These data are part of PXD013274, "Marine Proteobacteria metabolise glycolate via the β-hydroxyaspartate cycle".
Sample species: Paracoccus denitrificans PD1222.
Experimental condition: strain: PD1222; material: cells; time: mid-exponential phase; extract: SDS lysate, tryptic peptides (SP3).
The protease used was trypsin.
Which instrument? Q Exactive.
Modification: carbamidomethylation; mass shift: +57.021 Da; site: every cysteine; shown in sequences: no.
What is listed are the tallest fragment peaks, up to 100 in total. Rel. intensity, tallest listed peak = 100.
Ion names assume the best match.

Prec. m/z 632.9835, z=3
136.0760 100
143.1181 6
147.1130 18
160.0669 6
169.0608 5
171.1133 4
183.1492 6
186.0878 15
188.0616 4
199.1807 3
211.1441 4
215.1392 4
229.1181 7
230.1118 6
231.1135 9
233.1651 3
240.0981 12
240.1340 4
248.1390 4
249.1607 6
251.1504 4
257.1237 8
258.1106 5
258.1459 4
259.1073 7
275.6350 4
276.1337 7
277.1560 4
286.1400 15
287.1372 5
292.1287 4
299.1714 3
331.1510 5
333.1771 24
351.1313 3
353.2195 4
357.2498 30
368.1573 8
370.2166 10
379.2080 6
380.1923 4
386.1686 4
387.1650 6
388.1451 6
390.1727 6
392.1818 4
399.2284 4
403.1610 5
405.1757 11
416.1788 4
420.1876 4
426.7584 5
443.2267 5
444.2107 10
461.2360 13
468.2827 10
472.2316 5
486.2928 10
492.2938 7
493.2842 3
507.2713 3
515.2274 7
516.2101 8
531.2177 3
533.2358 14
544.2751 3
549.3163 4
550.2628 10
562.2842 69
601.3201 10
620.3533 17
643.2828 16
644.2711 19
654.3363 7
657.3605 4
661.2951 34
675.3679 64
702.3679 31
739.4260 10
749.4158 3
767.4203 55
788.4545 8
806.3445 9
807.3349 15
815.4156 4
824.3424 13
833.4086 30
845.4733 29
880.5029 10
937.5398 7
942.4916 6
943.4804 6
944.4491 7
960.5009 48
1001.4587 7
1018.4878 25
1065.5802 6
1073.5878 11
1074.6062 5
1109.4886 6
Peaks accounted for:
147.11  y1+
333.18  y3+
461.24  y4+
562.28  y5+
675.37  y6+
788.45  y7+
845.47  y8+
960.50  y9+
1073.59  y10+
276.13  b2+
405.18  b3+
533.24  b4+
661.30  b5+
1109.49  b9+
258.15  y2-H2O+
443.23  y4-H2O+
444.21  y4-NH3+
544.28  y5-H2O+
657.36  y6-H2O+
942.49  y9-H2O+
943.48  y9-NH3+
259.11  b2-NH3+
387.17  b3-H2O+
515.23  b4-H2O+
516.21  b4-NH3+
643.28  b5-H2O+
644.27  b5-NH3+
806.34  b6-H2O+
807.33  b6-NH3+
248.14  a2+
143.12  internal GL-CO
171.11  internal GL
186.09  internal QG
215.14  internal IT
229.12  internal LD
230.11  internal TQ
240.10  internal EQ-H2O
249.16  internal YL-CO
257.12  internal QQ
258.11  internal EQ
277.16  internal YL
286.14  internal LDG
287.14  internal TQG
292.13  internal QY
368.16  internal EQQ-H2O
386.17  internal EQQ
392.18  internal YLD
416.18  internal TQGE
420.19  internal QQY
136.08  Imm-Y
Best hit: QFEQQYLDGLITQGEK (0.99)
PTMs: none
Calculated monoisotopic mass: 1895.9265 Da
Backbone bonds with an ion: 13 of 15
Protein: DNA-directed RNA polymerase subunit beta' (rpoC, A1B017)
Organism: Paracoccus denitrificans
Further peaks fit a co-eluting peptide: LAGHLGAFIGQMTDEPIK, charge 3, m/z 633.33; its peaks: y3+ 357.25, b4+ 379.21, y4+ 486.29, b5+ 492.29, b6+ 549.32, y5+ 601.32, b7+ 620.35, y6+ 702.37, b8+ 767.42, y7+ 833.41, b9+ 880.50, y9+ 1018.49, b11+ 1065.58